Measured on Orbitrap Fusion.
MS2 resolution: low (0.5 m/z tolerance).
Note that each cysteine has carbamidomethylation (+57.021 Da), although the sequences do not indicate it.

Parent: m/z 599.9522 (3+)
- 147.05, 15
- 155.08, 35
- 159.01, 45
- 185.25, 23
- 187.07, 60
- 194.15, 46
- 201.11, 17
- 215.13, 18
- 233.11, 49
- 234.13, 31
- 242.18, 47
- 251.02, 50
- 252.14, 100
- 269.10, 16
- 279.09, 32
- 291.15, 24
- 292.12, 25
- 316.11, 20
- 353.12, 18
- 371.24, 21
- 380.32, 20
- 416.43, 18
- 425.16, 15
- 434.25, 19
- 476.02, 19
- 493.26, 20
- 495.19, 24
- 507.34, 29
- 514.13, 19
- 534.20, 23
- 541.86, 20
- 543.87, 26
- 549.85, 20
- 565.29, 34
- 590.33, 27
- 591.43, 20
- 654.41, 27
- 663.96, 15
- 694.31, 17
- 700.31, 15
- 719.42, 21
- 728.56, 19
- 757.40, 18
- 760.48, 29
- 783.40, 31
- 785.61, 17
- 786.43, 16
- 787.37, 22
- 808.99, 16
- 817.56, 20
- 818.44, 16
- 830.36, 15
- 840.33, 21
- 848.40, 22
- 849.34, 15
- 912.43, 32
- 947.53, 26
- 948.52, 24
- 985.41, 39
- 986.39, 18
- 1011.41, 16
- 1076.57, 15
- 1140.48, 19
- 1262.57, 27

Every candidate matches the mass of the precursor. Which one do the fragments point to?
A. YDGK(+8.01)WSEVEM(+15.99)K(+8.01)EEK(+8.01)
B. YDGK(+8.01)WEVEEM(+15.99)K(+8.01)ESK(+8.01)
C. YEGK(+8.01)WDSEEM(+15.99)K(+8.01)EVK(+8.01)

B (YDGK(+8.01)WEVEEM(+15.99)K(+8.01)ESK(+8.01)). Count of matched b and y ions: 7 for A, 14 for B and 4 for C.

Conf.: 0.99
Labelled peaks: 251.02 is a2, 242.18 is y2, 159.01 is immonium W, 155.08 is y1, 912.43 is y7, 279.09 is b2, 783.40 is y6, 507.34 is y4, 760.48 is y12(2+), 654.41 is y5, 787.37 is b6, 371.24 is y3, 1140.48 is y9, 1011.41 is y8, 663.96 is y10(2+)